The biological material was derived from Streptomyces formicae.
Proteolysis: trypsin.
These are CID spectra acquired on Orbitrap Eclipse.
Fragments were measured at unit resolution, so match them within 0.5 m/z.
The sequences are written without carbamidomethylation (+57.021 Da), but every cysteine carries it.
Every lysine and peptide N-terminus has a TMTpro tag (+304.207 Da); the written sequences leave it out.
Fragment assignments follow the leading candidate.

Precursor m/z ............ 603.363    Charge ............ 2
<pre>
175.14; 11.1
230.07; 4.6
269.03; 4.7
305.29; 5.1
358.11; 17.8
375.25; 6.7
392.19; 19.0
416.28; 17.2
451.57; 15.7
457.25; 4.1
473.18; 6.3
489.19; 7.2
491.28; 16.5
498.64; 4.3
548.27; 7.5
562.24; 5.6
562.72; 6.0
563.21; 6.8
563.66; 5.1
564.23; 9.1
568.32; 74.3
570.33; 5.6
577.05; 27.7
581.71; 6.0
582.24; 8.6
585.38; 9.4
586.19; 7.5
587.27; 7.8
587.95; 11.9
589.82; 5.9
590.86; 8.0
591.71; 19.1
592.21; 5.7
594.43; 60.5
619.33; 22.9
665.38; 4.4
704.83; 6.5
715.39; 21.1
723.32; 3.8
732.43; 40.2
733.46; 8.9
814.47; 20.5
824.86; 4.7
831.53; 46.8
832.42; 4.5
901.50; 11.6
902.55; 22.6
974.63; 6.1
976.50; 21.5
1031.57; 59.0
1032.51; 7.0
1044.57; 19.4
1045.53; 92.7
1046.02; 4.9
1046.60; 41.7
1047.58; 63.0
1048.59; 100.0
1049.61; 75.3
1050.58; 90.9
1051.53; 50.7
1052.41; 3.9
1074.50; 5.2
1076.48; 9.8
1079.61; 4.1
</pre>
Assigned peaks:
175.14,y1
358.11,y3-NH3 or y7 2+
375.25,y3
392.19,b1
457.25,y4-NH3
473.18,b2-H2O
491.28,b2
548.27,b3
570.33,y5-NH3
587.27,y5
594.43,precursor-H2O 2+
619.33,b4
715.39,y7
732.43,b5
733.46,b5 isotope
814.47,y8
831.53,b6
832.42,b6 isotope
902.55,b7
1031.57,b8
1032.51,b8 isotope
Assignment: SVGALVAER
Assignment confidence: near certain, 99%
Mods: only the fixed ones | Share of listed intensity explained: 32% | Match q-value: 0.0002 | Source protein: Large ribosomal subunit protein uL18 (rplR, A0A291QDP9) | Position in protein: 83-91 | Taxon: Streptomyces formicae | Neutral mass: 1204.711 Da | Residues whose order the peaks leave open: none